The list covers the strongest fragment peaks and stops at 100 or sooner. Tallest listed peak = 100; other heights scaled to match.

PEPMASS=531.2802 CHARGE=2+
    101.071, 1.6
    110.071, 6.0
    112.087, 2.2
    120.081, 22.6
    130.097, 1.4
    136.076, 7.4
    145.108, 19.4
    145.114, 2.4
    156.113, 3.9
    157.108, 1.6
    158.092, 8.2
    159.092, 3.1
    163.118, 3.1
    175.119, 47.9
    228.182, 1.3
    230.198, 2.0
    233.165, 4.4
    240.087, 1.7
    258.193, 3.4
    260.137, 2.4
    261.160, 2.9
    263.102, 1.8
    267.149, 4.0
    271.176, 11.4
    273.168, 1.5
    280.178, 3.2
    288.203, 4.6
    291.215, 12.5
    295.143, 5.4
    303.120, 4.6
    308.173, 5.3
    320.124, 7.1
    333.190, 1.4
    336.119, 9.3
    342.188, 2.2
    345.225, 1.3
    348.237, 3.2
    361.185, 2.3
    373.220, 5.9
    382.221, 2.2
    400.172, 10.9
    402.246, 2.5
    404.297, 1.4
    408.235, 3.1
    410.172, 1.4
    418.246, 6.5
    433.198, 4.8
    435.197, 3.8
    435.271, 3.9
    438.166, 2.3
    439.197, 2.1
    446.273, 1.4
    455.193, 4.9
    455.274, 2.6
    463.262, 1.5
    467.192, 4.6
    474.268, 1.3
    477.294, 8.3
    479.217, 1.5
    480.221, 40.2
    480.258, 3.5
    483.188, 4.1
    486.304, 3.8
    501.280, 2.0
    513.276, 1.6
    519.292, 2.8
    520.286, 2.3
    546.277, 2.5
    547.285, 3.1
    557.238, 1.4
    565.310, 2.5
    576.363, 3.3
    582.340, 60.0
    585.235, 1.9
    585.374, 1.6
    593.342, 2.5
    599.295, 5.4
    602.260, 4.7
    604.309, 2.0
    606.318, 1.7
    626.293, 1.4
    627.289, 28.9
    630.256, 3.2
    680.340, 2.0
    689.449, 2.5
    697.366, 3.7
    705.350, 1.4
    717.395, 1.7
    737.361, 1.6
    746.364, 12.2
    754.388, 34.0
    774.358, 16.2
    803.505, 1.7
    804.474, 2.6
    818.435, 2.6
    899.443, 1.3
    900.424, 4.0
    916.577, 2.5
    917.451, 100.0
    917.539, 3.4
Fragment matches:
175.119 → y1+
288.203 → y2+
435.271 → y3+
582.340 → y4+
697.366 → y5+
754.388 → y6+
308.173 → b1+
480.221 → b3+
627.289 → b4+
774.358 → b5+
157.108 → y1-H2O+
158.092 → y1-NH3+
271.176 → y2-NH3+
418.246 → y3-NH3+
565.310 → y4-NH3+
680.340 → y5-NH3+
737.361 → y6-NH3+
280.178 → a1+
599.295 → a4+
746.364 → a5+
233.165 → internal FI-CO
261.160 → internal FI
263.102 → internal DF
267.149 → internal FF-CO
295.143 → internal FF
320.124 → internal GDF
410.172 → internal DFF
467.192 → internal GDFF
112.087 → imm R-NH3
120.081 → imm F
136.076 → imm Y
145.108 → intact tag
Putative peptide: (itraq4)-YGDFFIR (99%)
Modified residues: an iTRAQ 4-plex tag on the N-terminus | Elemental formula: C49[13C]3H72N11[15N]O12 | Theoretical neutral mass: 1060.5464 Da | Mass error: -0.5 ppm | Matched intensity: 56% | Bonds covered: 6 of 6 | Protein: Eukaryotic translation initiation factor 3 subunit L (Eif3l, Q8QZY1) | Protein positions: 539-545 | Precursor neutral mass: 1060.546 Da

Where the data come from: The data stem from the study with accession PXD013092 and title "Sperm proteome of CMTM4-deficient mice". Material from Mus musculus was analysed. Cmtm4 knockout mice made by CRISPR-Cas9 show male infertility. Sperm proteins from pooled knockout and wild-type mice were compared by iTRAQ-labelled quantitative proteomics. Sample details: material: sperm; itraq mix: Cmtm4 knockout and wild type. Proteins were digested with trypsin. The peptides were measured on Q Exactive.